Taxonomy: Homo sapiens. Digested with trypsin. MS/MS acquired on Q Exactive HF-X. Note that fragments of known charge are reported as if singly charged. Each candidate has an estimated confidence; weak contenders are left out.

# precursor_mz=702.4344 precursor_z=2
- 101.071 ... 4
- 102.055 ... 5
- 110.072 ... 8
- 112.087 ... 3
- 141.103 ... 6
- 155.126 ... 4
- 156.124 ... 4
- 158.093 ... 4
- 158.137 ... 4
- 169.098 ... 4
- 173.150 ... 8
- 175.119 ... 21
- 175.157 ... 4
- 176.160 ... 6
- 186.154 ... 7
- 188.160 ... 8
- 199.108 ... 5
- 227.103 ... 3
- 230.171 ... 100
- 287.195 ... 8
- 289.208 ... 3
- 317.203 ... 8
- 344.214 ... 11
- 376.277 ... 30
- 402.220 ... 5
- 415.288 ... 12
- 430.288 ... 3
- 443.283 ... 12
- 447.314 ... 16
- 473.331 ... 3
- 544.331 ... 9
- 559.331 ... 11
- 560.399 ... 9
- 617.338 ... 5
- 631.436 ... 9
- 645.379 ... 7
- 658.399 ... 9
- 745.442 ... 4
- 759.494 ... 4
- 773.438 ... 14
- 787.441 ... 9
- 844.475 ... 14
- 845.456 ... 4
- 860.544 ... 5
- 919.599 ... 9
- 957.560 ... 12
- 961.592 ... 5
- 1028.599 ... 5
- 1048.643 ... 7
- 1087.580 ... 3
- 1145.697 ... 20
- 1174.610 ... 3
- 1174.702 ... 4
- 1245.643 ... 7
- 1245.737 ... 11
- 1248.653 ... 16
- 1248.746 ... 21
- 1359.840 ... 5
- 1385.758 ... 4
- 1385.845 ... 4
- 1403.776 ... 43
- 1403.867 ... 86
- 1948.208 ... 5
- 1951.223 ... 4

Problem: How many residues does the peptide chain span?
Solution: Peptide length = 10 residues.

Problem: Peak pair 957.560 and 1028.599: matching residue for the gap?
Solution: For a gap of 71.039, the match is alanine (A), with residue mass 71.037.

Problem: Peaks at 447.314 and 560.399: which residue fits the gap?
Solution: Peak-to-peak difference 113.085; matches leucine or isoleucine (L/I), residue mass 113.084.

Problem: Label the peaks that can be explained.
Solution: y1 +K[+229.1629] (376.28) | y2 +A (447.31) | y3 +L (560.40) | y4 +A (631.44) | y5 +Q (759.49) | y6 +T (860.54) | y7 +T (961.59) | b1 +[+229.1629]-G (287.20) | b2 +G (344.21) | b3 +V (443.28) | b4 +T (544.33) | b5 +T (645.38) | b6 +Q (773.44) | b7 +A (844.48) | b8 +L (957.56) | b9 +A (1028.60) | y2-NH3 (430.29) | a3 (415.29) | a6 (745.44) | p (1403.87) | imm(Q) (101.07) | whole tag (230.17)

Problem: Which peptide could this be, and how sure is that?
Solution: [+229.1629]-GGVTTQALAK[+229.1629]
Estimated confidence: very high